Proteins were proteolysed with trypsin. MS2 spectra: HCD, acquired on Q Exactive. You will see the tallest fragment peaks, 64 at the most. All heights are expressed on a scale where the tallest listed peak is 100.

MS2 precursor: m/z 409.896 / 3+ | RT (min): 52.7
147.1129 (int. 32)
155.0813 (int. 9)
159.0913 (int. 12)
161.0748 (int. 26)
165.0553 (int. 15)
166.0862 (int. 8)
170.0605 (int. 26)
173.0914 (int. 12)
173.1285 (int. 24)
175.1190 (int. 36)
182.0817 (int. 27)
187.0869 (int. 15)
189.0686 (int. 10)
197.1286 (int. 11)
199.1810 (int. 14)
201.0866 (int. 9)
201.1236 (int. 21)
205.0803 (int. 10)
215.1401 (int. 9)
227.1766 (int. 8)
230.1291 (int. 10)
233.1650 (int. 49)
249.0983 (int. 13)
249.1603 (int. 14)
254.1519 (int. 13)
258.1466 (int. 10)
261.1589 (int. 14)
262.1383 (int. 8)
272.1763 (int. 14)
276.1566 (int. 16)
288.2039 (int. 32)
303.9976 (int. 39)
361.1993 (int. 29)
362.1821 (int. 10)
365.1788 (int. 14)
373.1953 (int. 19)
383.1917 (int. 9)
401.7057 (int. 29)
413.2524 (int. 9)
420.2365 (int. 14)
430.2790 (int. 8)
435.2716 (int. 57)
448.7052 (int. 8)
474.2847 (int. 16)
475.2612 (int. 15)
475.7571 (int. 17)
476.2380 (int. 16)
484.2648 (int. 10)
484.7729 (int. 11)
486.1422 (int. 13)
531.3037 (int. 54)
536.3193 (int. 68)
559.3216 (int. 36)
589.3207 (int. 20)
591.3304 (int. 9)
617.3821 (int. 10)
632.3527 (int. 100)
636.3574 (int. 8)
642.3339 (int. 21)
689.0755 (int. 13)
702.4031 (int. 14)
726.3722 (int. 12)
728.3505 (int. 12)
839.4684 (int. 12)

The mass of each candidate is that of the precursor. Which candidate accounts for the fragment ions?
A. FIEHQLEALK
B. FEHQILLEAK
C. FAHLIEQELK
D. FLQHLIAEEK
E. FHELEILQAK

It is D, FLQHLIAEEK. Series b and y, matched ions: 3 for A, 1 for B, 1 for C, 9 for D and 1 for E.

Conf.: almost certain, 99%
What each peak is: 147.1129 y1, 276.1566 y2, 476.2380 y4, 589.3207 y5, 702.4031 y6, 839.4684 y7, 420.2365 y7^2+, 484.2648 y8^2+, 261.1589 b2, 258.1466 y2-H2O, 475.2612 y8-H2O^2+, 475.7571 y8-NH3^2+, 233.1650 a2